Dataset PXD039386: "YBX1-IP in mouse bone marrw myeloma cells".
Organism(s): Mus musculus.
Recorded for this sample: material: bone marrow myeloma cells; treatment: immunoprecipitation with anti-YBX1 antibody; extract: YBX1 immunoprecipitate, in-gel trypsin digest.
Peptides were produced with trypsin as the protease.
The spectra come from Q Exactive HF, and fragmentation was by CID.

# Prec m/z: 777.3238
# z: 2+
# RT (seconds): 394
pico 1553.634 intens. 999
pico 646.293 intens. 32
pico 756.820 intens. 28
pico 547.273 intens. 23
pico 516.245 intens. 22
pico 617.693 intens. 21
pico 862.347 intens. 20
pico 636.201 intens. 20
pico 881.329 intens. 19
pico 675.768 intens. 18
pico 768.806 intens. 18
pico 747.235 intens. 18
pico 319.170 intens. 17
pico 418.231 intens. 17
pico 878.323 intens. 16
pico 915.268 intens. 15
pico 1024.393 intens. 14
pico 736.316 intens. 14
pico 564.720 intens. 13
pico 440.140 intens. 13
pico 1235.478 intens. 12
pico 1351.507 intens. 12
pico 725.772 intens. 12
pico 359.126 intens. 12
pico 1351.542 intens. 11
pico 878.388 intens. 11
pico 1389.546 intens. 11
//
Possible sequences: {"K(+57.02)GTGDC(+57.02)SDEEVDGK": "15%", "(+57.02)-KGTGDC(+57.02)SDEEVDGK": "15%", "KGTGD(+57.02)C(+57.02)SDEEVDGK": "5%", "something unlisted": "65%"}
Localization is not certain.
Neutral mass: 1552.633 Da
Assignments (best match): y4 (418.23) | y5 (547.27) | y8 (878.39) | b5 (516.25) | b8 (878.32) | b11 (1235.48) | b12^2+ (675.77) | y13-17 (1351.51) | b13-18 (1389.55) | p-17^2+ (768.81) | p (1553.63)